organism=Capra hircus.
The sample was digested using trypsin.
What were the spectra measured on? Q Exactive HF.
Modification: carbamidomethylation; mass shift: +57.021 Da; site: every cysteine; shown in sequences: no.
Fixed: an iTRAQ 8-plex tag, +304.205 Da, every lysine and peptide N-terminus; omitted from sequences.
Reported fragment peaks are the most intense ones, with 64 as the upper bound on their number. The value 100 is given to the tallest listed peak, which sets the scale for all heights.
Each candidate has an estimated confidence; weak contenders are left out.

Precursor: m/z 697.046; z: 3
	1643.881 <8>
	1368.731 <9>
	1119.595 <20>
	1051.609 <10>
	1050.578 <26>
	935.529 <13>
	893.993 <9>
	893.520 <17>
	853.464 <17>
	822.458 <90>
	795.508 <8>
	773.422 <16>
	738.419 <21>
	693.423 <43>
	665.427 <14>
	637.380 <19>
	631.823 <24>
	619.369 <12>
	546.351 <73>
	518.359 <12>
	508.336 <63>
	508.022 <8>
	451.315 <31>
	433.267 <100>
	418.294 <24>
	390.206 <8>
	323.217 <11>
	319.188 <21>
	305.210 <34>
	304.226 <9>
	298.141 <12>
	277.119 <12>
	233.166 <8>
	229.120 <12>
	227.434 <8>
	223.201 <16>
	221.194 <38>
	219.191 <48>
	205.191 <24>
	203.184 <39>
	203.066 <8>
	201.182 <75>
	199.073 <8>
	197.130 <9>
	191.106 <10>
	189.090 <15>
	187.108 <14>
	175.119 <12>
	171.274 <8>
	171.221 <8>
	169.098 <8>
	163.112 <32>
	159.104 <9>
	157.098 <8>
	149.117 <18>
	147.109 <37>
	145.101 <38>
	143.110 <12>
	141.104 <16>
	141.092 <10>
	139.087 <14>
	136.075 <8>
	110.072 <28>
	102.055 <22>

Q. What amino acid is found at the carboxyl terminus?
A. Lysine (K).

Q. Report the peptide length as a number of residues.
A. 13 residues.

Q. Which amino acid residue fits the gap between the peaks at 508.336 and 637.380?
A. That is a gap of 129.044, so it matches glutamate (E) (residue mass 129.043).

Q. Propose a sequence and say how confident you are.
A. QLFEIDSVDTEGK
Match confidence: 0.99

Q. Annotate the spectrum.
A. 102.055: imm E, 305.210: whole tag, 319.188: y3++, 433.267: b1, 451.315: y1, 508.336: y2, 518.359: a2, 546.351: b2, 619.369: y3-H2O, 637.380: y3, 665.427: a3, 693.423: b3, 738.419: y4, 822.458: b4, 853.464: y5, 935.529: b5, 1050.578: b6, 1119.595: b7-H2O

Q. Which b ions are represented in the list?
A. b1, b2, b3, b4, b5 and b6.

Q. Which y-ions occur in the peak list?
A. y1, y2, y3, y4 and y5.

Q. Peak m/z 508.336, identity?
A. m/z 508.336: y2, the last 2 residues (GK), charge 1+.

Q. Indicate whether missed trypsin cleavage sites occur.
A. The peptide contains none.